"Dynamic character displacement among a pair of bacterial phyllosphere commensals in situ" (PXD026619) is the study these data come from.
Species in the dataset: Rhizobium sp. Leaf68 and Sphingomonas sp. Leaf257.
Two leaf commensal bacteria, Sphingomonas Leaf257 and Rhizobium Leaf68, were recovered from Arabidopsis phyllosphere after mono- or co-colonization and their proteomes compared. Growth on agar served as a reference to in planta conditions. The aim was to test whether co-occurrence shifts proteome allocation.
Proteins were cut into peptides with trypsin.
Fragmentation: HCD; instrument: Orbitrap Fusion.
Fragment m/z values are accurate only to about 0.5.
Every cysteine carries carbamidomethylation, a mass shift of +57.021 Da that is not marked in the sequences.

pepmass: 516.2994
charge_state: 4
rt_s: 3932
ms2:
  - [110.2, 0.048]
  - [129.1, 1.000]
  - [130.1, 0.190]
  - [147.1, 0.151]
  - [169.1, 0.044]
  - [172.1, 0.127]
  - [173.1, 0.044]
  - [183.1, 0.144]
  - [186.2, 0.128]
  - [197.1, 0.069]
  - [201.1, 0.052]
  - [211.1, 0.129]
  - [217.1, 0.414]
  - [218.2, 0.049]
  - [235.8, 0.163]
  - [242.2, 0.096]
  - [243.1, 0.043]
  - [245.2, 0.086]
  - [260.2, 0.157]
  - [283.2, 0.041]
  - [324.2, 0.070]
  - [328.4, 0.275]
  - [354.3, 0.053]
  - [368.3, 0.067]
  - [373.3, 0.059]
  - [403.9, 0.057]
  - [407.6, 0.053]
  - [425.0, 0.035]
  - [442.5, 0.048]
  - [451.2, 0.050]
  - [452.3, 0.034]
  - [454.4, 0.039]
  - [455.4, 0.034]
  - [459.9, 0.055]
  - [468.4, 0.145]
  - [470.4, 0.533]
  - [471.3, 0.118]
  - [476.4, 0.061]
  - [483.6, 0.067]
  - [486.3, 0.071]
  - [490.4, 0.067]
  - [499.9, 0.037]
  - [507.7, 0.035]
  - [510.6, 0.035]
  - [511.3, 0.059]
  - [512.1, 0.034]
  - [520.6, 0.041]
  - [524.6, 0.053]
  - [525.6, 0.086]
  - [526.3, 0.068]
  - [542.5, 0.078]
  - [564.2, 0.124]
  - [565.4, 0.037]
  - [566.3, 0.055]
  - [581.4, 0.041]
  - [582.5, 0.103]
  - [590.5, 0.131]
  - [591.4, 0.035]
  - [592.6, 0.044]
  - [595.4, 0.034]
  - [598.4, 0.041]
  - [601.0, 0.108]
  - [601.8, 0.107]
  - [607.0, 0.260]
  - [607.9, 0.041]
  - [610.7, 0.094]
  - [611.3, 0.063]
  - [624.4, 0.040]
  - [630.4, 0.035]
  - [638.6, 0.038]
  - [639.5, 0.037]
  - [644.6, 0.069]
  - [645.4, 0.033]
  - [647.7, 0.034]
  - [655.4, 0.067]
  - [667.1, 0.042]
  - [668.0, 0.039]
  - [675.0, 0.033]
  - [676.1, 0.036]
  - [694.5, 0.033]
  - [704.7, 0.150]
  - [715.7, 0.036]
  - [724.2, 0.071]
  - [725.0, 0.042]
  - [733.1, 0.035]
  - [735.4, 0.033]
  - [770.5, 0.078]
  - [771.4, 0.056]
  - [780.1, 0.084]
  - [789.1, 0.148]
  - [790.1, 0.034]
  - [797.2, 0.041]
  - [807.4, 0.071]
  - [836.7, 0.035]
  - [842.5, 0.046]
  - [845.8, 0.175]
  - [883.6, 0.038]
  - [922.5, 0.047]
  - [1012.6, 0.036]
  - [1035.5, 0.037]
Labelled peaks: 129.1 (y1-H2O+), 147.1 (y1+), 217.1 (a2+), 235.8 (y4++), 242.2 (y2-H2O+), 245.2 (b2+), 260.2 (y2+), 328.4 (y6++), 468.4 (b4-H2O+), 470.4 (y4+), 471.3 (y4+ M+1), 486.3 (b4+), 564.2 (y15+++ or b15+++), 590.5 (b10++), 607.0 (y16+++), 610.7 (y11++), 655.4 (y6+), 704.7 (b12++), 770.5 (y7+), 780.1 (y14-H2O++), 789.1 (y14++), 842.5 (b7+), 845.8 (y15++ or b15++), 883.6 (y8+), 1012.6 (y9+)
Matches:
#1 MLKIENLHAEIDGKPILK - 99%
Modified residues: none
Precursor mass error: +1.4 ppm
Share of listed intensity explained: 52%
Bond coverage: 10 of 17
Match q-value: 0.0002
Source protein: Cysteine desulfurase (sufC, A0A147IWG6)
Location: 1-18
Stretches of unproven order: M1-L2, K3-I4, E5-L7, H8-A9, G13-K14, P15-I16